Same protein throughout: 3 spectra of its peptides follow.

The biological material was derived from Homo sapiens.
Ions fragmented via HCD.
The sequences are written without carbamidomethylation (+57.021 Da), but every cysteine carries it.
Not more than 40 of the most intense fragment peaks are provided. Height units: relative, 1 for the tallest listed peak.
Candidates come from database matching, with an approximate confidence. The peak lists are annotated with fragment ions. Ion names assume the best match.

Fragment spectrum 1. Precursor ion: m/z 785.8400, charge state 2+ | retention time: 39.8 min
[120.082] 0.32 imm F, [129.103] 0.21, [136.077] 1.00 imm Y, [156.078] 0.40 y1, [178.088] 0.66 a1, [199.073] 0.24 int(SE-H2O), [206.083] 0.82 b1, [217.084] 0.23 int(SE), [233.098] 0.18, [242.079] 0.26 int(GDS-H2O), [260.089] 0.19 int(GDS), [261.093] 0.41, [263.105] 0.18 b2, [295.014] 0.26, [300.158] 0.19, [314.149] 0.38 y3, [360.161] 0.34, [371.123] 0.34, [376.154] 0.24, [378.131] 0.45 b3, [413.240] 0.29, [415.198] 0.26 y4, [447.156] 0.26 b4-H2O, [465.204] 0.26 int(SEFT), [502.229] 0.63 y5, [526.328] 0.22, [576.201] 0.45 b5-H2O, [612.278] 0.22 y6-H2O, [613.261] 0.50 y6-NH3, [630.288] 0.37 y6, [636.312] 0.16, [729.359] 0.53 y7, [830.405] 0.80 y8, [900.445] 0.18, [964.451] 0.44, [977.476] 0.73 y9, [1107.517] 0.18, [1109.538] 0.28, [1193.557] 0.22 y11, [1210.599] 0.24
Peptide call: [+42.0106]-YGDSEFTVQSTTGH (0.99)

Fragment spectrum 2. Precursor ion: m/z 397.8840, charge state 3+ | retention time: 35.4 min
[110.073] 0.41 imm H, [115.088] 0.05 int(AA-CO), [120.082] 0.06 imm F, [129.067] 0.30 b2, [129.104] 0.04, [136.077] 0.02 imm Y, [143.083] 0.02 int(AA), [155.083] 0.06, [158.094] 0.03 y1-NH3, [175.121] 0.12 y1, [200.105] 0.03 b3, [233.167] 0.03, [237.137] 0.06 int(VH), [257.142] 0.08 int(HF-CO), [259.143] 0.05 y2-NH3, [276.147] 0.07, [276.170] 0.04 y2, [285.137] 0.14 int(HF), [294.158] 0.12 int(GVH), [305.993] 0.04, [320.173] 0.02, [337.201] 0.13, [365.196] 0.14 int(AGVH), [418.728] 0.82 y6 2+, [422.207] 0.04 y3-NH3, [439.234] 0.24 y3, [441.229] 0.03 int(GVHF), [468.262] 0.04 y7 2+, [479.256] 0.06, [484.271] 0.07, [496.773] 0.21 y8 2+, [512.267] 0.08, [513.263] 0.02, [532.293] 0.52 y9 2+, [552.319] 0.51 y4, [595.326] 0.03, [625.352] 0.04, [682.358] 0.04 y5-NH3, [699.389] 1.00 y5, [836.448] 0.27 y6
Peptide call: GAAGVHFIYTR (0.99)

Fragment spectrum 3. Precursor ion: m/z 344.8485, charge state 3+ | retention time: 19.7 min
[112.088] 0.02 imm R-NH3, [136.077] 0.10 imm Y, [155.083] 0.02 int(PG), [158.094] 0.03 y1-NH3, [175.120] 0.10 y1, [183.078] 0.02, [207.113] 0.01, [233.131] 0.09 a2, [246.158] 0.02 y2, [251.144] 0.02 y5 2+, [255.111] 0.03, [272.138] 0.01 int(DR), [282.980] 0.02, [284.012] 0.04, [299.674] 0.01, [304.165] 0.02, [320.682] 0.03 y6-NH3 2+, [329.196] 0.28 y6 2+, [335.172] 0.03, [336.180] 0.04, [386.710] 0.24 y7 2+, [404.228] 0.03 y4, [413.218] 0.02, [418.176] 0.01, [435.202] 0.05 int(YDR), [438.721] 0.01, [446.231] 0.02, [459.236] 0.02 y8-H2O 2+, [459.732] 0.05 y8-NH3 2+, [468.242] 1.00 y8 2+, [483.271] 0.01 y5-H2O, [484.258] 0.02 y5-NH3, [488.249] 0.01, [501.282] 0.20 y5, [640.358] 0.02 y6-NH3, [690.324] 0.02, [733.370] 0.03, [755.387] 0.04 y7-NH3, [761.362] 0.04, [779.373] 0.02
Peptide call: PYDRPGTAR (0.99)

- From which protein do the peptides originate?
  Heterogeneous nuclear ribonucleoprotein F (HNRNPF, P52597).

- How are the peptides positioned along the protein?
  GAAGVHFIYTR (39-49), PYDRPGTAR (209-217), YGDSEFTVQSTTGH (276-289).

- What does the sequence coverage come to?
  34/415 residues (8%).